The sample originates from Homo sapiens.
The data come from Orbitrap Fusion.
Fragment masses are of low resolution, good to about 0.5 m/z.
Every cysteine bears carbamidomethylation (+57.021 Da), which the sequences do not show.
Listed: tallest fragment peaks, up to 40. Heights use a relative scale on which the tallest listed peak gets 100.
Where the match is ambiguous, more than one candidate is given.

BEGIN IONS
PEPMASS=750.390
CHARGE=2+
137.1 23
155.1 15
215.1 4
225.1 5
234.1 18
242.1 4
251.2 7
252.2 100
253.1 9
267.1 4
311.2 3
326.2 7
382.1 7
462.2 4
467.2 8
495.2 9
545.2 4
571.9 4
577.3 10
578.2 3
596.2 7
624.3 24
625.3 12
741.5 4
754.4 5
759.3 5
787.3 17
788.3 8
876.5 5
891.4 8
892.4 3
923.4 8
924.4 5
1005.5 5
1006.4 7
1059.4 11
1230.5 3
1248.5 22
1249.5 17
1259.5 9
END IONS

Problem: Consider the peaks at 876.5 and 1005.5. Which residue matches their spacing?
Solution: Gap 129.0: glutamate (E), residue mass 129.0.

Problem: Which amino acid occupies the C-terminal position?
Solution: K (lysine).

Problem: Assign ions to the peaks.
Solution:
  155.1 y1 +K[+8.0142]
  252.2 y2 +P
  577.3 y5 +PLD
  876.5 y7 +YK[+8.0142]
  1005.5 y8 +E
  571.9 y9^2 +H
  495.2 b4
  624.3 b5 +E
  787.3 b6 +Y
  923.4 b7 +K[+8.0142]
  1248.5 b10 +PLD
  137.1 y1-H2O
  234.1 y2-H2O
  225.1 b2-H2O
  1230.5 b10-H2O
  215.1 a2
  467.2 a4
  596.2 a5
  759.3 a6
  741.5 parent-H2O^2
  578.2 y5+i
  625.3 b5+i
  788.3 b6+i
  924.4 b7+i
  1249.5 b10+i

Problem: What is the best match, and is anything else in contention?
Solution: LEDHEYK[+8.0142]PLDPK[+8.0142], 99%

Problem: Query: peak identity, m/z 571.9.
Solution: The ion y9^2 accounts for m/z 571.9: the last 9 residues (HEYKPLDPK), charge 2+.

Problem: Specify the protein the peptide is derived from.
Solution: Calcium homeostasis endoplasmic reticulum protein (CHERP, Q8IWX8), residues 661 to 672.

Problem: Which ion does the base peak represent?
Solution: m/z 252.2: y2, the last 2 residues (PK), charge 1+.